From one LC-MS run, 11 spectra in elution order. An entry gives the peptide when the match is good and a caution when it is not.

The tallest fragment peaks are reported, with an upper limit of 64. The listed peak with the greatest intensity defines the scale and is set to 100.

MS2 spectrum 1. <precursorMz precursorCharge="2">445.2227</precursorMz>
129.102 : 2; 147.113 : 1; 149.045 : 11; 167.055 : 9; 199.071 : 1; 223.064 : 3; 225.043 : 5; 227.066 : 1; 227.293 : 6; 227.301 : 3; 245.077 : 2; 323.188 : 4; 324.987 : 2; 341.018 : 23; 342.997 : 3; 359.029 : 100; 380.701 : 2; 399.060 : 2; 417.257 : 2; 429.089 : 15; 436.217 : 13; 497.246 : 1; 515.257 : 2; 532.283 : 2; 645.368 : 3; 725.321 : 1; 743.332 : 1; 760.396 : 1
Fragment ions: none
Possible identities: no peptide assigned

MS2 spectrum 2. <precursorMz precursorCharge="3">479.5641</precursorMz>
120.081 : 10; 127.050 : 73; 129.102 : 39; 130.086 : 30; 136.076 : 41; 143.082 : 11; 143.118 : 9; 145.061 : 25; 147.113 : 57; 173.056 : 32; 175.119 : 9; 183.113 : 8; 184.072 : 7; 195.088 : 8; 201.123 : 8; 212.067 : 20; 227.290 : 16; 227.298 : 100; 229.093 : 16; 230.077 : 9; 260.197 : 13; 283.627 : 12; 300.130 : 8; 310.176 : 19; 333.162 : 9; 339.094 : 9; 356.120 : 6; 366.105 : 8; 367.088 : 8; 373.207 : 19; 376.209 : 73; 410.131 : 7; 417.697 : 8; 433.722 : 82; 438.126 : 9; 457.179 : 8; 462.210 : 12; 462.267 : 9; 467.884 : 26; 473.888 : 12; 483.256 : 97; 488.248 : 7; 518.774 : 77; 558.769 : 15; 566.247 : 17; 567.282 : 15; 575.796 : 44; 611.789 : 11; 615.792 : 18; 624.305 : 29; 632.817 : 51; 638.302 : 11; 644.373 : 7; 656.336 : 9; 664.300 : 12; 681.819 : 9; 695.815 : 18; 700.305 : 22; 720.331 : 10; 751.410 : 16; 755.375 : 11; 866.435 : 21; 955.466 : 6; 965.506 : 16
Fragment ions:
- 147.11: y1 +K
- 310.18: y2 +Y
- 751.41: y6
- 376.21: y6^2+
- 866.44: y7 +D
- 433.72: y7^2+
- 965.51: y8 +V
- 483.26: y8^2+
- 518.77: y9^2+ +A
- 575.80: y10^2+ +N
- 632.82: y11^2+ +N
- 173.06: b2 +GD
- 129.10: y1-18
- 130.09: y1-17
- 567.28: y10-17^2+
- 624.31: y11-17^2+
- 681.82: y12-17^2+
- 145.06: a2
- 473.89: precursor-17^3+
- 229.09: int. NN
- 230.08: int. DN
- 300.13: int. NNA
- 136.08: imm Y
Possible identities:
* GDNNAVDDRGLYK | high, 99%

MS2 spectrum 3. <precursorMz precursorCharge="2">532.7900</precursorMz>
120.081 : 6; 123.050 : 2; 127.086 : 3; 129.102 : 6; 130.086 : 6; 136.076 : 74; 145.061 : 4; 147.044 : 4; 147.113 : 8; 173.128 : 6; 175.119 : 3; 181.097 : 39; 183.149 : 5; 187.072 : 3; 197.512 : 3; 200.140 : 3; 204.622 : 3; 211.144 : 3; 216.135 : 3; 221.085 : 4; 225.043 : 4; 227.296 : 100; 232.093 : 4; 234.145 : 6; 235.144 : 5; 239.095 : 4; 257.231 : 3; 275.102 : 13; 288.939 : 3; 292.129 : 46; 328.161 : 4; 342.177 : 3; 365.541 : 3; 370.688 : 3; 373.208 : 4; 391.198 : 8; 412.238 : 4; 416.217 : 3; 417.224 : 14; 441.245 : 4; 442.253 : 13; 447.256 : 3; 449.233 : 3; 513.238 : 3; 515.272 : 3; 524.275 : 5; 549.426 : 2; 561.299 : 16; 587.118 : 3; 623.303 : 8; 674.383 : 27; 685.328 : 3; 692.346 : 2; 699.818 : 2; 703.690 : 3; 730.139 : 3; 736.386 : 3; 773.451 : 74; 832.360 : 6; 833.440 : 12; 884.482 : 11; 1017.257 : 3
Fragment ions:
- 147.11: y1 +K
- 234.15: y2 +S
- 447.26: y4 +NV
- 561.30: y5 +N
- 674.38: y6 +I
- 773.45: y7 +V
- 292.13: b2 +YQ
- 391.20: b3 +V
- 129.10: y1-18
- 130.09: y1-17
- 216.14: y2-18
- 884.48: y8-17
- 442.25: y8-18^2+
- 275.10: b2-17
- 524.28: precursor-17^2+
- 328.16: int. NNV
- 342.18: int. INN
- 441.25: int. VINN
- 136.08: imm Y
Possible identities:
* YQVINNVSK | high, 99%

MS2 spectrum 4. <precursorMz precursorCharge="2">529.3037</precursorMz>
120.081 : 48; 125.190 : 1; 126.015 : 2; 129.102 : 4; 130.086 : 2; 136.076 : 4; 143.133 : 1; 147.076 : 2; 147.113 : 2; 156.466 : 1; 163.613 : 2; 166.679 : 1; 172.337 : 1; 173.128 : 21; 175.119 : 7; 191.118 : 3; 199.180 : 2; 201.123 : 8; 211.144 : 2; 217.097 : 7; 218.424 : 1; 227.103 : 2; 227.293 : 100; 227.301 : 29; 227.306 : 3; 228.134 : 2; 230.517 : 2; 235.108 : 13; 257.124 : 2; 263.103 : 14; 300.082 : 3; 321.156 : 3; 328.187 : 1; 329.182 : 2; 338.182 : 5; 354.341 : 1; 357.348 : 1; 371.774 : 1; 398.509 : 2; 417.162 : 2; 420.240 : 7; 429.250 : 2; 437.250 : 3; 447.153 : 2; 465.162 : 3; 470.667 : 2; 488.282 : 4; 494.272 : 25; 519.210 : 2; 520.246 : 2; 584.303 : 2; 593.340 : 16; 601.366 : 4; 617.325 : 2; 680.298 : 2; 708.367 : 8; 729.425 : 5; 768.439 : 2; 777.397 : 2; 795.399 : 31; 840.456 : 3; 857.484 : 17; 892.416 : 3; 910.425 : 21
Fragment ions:
- 175.12: y1 +R
- 488.28: y4 +AEL
- 729.43: y6 +LQ
- 857.48: y7 +Q
- 429.25: y7^2+
- 201.12: b2 +IS
- 329.18: b3 +Q
- 840.46: y7-17
- 420.24: y7-18^2+
- 173.13: a2
Possible identities:
* ISQLQAELR | very low, 25%

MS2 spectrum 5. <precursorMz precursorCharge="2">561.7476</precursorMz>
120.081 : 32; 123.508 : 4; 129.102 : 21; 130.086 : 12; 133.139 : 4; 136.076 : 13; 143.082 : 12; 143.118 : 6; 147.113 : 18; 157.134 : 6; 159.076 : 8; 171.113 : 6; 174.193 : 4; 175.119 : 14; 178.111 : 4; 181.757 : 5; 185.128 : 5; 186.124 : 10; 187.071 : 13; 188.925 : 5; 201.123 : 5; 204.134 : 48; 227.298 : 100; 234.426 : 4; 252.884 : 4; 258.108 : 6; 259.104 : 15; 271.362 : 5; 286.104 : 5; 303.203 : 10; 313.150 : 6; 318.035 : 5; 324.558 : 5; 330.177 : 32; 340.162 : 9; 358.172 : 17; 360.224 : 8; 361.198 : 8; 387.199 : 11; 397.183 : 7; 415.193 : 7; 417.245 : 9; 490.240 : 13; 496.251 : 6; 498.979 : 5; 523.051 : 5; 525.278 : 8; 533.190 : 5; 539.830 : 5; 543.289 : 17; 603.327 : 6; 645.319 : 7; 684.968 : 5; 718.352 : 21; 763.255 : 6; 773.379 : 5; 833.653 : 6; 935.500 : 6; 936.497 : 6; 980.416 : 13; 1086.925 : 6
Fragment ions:
- 175.12: y1 +R
- 361.20: y2 +W
- 490.24: y3 +E
- 603.33: y4 +L
- 718.35: y5 +D
- 980.42: y7 +DM[Oxidation]
- 143.08: b2 +AA
- 258.11: b3 +D
Possible identities:
* AADM[Oxidation]DLEWR | fairly high, 90%

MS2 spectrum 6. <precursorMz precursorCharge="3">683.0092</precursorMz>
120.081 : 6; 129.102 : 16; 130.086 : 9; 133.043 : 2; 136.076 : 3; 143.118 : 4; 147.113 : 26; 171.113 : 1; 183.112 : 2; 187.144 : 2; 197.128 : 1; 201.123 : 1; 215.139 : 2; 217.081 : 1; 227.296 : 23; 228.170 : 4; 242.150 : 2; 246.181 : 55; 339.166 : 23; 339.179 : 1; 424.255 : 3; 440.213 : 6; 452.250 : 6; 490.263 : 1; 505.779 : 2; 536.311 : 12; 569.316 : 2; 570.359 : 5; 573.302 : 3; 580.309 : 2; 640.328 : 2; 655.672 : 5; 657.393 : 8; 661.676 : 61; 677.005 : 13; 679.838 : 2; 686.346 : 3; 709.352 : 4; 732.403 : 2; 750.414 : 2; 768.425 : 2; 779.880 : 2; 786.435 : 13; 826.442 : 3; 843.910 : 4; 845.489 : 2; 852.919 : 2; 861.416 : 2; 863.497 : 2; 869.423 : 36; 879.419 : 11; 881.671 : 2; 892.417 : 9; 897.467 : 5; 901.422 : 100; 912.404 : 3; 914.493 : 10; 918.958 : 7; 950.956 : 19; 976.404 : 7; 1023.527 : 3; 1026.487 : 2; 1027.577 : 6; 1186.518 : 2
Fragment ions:
- 147.11: y1 +K
- 246.18: y2 +V
- 536.31: y9^2+
- 573.30: y14^3+
- 976.40: b8
- 679.84: b11^2+ +LLR
- 779.88: b13^2+ +EA
- 843.91: b14^2+ +Q
- 901.42: b15^2+ +D
- 950.96: b16^2+ +V
- 129.10: y1-18
- 130.09: y1-17
- 228.17: y2-18
- 912.40: b8-64
- 892.42: b15-18^2+
- 661.68: precursor-64^3+
- 677.01: precursor-18^3+
Possible identities:
* EAEREVM[Oxidation]DLLREAQDVK | fairly high, 90%

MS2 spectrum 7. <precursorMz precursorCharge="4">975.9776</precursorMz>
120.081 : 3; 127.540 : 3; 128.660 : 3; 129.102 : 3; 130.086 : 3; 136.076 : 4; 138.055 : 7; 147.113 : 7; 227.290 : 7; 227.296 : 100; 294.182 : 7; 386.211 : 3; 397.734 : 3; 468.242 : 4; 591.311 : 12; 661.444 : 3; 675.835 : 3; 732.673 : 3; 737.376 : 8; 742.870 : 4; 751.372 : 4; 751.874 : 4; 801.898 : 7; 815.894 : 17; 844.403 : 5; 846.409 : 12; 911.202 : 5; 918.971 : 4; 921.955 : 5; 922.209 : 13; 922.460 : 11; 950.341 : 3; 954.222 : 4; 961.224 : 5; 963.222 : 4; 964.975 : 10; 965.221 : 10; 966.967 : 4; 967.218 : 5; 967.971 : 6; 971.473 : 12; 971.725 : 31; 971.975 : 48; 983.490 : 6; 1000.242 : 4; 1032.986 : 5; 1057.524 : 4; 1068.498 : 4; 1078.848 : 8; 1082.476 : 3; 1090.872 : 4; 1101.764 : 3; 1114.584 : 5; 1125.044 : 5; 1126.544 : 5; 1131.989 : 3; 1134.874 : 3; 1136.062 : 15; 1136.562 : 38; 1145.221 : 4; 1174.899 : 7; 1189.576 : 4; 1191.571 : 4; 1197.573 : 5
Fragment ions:
- 147.11: y1 +K
- 294.18: y2 +F
- 468.24: y4 +SS
- 591.31: y10^2+
- 918.97: y16^2+
- 983.49: y17^2+ +E
- 1136.06: y20^2+ +GTF
- 846.41: y22^3+ +HE
- 921.96: y33^4+
- 954.22: y34^4+ +E
- 1114.58: b11
- 751.37: b14^2+ +YSH
- 815.89: b15^2+ +E
- 844.40: b16^2+ +G
- 1032.99: b19^2+ +TFE
- 1068.50: b20^2+ +A
- 1125.04: b21^2+ +I
- 1145.22: b31^3+
- 129.10: y1-18
- 130.09: y1-17
- 1191.57: y21-18^2+
- 971.47: precursor-18^4+
- 971.73: precursor-17^4+
- 120.08: imm F
- 136.08: imm Y
- 751.87: b14^2+ iso1
- 922.21: y33^4+ iso1
- 922.46: y33^4+ iso2
- 971.98: precursor-17^4+ iso1
- 1136.56: y20^2+ iso1
Possible identities:
* SETGTRVGVVQYSHEGTFEAIQLDDERIDSLSSFK | fairly high, 90%

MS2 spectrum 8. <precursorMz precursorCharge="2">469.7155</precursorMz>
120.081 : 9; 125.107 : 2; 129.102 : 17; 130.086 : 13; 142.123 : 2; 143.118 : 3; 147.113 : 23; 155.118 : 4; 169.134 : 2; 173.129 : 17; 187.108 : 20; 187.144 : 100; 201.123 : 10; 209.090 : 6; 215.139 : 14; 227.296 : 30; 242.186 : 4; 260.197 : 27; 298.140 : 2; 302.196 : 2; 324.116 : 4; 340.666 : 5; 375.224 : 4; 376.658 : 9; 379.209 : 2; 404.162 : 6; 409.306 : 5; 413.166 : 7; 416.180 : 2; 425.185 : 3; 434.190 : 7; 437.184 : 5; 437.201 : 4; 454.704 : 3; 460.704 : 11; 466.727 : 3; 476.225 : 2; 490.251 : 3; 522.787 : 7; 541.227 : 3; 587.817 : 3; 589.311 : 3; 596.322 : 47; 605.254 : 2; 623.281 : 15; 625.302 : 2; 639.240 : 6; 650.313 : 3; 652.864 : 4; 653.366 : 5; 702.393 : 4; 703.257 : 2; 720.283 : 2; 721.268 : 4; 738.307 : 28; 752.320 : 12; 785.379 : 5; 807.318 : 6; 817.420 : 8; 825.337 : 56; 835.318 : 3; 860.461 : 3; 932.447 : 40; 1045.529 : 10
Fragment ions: none
Possible identities: no confident match

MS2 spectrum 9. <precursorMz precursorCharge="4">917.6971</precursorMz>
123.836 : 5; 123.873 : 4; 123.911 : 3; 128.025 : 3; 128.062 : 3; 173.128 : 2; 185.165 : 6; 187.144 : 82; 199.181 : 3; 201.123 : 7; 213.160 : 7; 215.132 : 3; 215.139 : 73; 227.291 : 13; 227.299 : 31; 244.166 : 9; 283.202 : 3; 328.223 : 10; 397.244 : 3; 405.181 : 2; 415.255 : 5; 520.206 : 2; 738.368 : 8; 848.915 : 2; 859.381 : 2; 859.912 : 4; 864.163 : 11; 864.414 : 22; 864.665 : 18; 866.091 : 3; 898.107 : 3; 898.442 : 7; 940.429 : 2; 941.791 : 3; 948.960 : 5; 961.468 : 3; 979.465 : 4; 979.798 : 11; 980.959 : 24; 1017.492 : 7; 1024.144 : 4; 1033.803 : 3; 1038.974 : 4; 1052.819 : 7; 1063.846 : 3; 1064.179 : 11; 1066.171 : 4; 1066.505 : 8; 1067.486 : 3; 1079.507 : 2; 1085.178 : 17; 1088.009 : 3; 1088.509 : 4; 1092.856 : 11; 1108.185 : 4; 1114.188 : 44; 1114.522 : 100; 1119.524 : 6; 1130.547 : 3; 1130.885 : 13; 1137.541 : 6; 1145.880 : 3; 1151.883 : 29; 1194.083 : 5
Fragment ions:
- 244.17: y2 +PK
- 738.37: y6
- 940.43: y8 +SD
- 980.96: y16^2+
- 1088.01: y18^2+ +VD
- 1137.54: y19^2+ +V
- 1194.08: y20^2+ +I
- 898.11: y23^3+ +PHA
- 979.47: y25^3+ +DE
- 1066.17: y27^3+ +M[Oxidation]I
- 1085.18: y28^3+ +G
- 1114.19: y29^3+ +S
- 1151.88: y30^3+ +I
- 864.16: y30^4+
- 215.14: b2 +TL
- 328.22: b3 +I
- 415.26: b4 +S
- 948.96: y16-64^2+
- 397.24: b4-18
- 187.14: a2
- 173.13: int. IS-28
- 185.17: int. IV-28
- 201.12: int. IS
- 213.16: int. IV
- 405.18: int. ISGM[Oxidation]
- 864.41: y30^4+ iso1
- 864.67: y30^4+ iso2
- 898.44: y23^3+ iso1
- 979.80: y25^3+ iso1
- 1066.51: y27^3+ iso1
- 1088.51: y18^2+ iso1
- 1114.52: y29^3+ iso1
Possible identities:
* TLISGM[Oxidation]IDEPHAIVVDPLRGTM[Oxidation]YWSDWGNHPK | fairly high, 90%

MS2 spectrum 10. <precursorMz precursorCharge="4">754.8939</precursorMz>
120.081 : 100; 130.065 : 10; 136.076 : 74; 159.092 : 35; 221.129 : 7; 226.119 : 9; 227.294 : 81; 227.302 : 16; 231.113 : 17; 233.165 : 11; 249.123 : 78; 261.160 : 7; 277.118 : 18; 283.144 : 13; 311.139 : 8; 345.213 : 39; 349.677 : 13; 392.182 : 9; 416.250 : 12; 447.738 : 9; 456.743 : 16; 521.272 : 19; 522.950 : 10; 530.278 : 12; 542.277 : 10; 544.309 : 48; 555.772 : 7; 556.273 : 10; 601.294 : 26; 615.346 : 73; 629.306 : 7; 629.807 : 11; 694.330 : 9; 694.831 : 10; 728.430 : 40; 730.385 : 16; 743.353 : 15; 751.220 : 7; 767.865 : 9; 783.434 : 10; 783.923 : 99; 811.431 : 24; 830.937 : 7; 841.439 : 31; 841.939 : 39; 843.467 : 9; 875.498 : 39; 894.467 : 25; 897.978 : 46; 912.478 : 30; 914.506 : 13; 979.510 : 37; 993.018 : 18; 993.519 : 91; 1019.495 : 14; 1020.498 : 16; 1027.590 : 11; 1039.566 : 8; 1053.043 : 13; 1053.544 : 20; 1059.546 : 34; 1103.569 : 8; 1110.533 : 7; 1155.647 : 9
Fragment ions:
- 730.39: y6
- 843.47: y7 +L
- 914.51: y8 +A
- 1027.59: y9 +L
- 1155.65: y10 +Q
- 783.92: y13^2+ +PQW
- 522.95: y13^3+
- 841.44: y14^2+ +D
- 897.98: y15^2+ +L
- 979.51: y16^2+ +Y
- 1053.04: y17^2+ +F
- 1103.57: y18^2+ +T
- 601.29: b5
- 349.68: b6^2+ +P
- 811.43: b7 +L
- 912.48: b8 +T
- 456.74: b8^2+
- 1059.55: b9 +F
- 530.28: b9^2+
- 894.47: b8-18
- 447.74: b8-18^2+
- 521.27: b9-18^2+
- 783.43: a7
- 221.13: int. TF-28
- 226.12: int. PQ
- 231.11: int. TF-18
- 249.12: int. TF
- 283.14: int. FY-28
- 311.14: int. FY
- 392.18: int. YLD
- 120.08: imm F
- 136.08: imm Y
- 159.09: imm W
- 841.94: y14^2+ iso1
- 1053.54: y17^2+ iso1
Possible identities:
* SDRIEPLTFYLDPQWQLALNPSERK | high, 99%

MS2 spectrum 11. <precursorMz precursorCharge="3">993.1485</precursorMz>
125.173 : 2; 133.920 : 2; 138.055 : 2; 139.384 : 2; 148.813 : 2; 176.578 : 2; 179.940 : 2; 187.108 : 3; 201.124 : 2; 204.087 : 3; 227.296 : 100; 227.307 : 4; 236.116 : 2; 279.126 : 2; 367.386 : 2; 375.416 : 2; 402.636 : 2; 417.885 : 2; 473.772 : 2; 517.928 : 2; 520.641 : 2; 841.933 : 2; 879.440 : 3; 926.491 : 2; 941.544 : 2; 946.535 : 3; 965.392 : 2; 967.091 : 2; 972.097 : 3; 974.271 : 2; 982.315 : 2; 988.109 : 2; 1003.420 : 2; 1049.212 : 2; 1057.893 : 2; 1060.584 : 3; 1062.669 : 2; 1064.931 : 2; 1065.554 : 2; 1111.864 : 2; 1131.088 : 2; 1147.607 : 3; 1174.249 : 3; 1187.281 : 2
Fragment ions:
- 946.54: y8
- 473.77: y8^2+
- 1060.58: y9 +N
- 1147.61: y10 +S
Possible identities:
* YLSSNYSEITVTDEEVSNPSFLDLVR | low, 60%

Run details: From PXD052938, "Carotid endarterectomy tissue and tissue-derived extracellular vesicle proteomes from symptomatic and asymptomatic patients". Biological source: Homo sapiens. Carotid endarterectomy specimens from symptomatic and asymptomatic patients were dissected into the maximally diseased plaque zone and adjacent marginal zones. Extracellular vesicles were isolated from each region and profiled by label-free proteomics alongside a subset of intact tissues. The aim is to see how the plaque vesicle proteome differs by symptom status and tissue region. Tissue was pulverised and extracted in RIPA buffer. EVs were isolated by collagenase digestion, size exclusion chromatography and density gradient ultracentrifugation. Digestion used the PreOmics iST kit (Lys-C/trypsin). Label-free LC-MS/MS was run on an Orbitrap Exploris 480. Proteins were digested with trypsin. Fragmentation: HCD; instrument: Orbitrap Exploris 480.